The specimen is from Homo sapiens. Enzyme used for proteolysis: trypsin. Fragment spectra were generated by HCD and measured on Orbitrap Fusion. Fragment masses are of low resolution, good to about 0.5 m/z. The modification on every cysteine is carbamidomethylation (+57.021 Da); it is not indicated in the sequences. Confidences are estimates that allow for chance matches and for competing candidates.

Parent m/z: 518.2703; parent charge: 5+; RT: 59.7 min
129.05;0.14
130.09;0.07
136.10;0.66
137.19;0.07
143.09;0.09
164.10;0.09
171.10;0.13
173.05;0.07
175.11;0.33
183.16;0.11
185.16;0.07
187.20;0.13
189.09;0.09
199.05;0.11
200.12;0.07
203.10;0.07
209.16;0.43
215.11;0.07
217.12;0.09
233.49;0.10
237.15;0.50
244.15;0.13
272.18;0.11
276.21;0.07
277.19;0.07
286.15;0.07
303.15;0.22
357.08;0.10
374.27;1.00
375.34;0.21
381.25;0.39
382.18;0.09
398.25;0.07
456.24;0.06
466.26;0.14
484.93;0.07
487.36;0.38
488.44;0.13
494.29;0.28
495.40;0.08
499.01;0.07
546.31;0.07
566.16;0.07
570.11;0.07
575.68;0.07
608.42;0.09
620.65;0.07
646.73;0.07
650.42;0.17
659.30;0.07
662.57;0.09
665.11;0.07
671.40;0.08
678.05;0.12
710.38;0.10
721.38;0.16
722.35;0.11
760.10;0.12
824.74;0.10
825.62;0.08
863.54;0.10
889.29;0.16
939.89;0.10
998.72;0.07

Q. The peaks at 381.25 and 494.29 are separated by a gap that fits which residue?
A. gap=113.04; residue=leucine or isoleucine (L/I); residue mass=113.08

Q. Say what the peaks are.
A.
y3 374.27
immonium Y 136.10
b2 237.15
a2 209.16
b4 381.25
y4 487.36
y1 175.11
b5 494.29
y2 303.15
y3 iso1 375.34
y5 650.42
y6 721.38
a5 466.26
y4 iso1 488.44
y4^2+ 244.15
y13^2+ 760.10
b12^2+ 678.05
y8 863.54
b7 710.38
y14^2+ 824.74
y16^2+ 939.89
b4 iso1 382.18
y11-H2O^2+ 608.42
b5 iso1 495.40
y2-NH3 286.15

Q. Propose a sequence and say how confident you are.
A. HVSGITDTEEERIKEAAAYIAQR
Assignment confidence: secure

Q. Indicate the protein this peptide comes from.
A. Myomesin-1 (MYOM1, P52179), residues 147 to 169.

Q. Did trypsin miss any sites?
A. Yes, 2; the enzyme did not cut after R12 and K14.